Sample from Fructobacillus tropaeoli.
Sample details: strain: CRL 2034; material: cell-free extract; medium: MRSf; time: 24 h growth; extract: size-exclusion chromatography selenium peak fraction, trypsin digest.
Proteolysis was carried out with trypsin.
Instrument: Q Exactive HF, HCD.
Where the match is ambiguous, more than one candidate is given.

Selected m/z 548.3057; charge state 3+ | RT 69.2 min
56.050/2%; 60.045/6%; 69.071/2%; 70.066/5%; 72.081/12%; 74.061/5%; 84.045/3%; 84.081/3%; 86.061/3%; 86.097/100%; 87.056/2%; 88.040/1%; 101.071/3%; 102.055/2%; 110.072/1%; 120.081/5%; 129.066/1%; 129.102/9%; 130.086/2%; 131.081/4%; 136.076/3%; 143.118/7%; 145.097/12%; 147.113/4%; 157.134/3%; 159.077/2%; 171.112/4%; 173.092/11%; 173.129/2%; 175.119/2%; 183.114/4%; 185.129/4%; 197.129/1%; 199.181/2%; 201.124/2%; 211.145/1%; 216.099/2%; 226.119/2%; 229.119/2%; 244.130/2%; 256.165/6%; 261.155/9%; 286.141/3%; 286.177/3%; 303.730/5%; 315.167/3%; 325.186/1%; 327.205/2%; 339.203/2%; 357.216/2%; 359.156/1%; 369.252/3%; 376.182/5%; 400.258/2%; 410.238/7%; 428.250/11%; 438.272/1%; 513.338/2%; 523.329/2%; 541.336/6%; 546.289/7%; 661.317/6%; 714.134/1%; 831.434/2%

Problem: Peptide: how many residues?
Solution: 17 residues long.

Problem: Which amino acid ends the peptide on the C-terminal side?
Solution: Lysine, symbol K.

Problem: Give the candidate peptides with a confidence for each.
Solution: TALAAILSAGLDGIDNK [confident]

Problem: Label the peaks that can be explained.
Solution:
ion	m/z
y1	147.113
y1^2+	74.061
y2	261.155
y2^2+	131.081
y3	376.182
y5	546.289
y6	661.317
y8	831.434
b2	173.092
b3	286.177
b4	357.216
b5	428.250
b6	541.336
y1-H2O	129.102
y1-NH3	130.086
y2-NH3	244.130
y3-NH3	359.156
b4-H2O	339.203
b5-H2O	410.238
b6-H2O	523.329
a2	145.097
a5	400.258
a6	513.338
int AG-CO	101.071
int AG	129.066
int GL-CO	143.118
int AL-CO	157.134
int SA	159.077
int GL	171.112
int LS-CO	173.129
int LS-H2O	183.114
int AL	185.129
int LS	201.124
int SAG	216.099
int LD	229.119
int ALA	256.165
int GLD	286.141
int ALAA	327.205
int LAAI	369.252
imm(S)	60.045
imm(K-NH3)	84.081
imm(L/I)	86.097
imm(N)	87.056
imm(D)	88.040

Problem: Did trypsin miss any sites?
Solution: Zero missed sites.

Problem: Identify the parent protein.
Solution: Glutamine synthetase (FTRO_0021440, A0A3F3GY18), residues 351 to 367.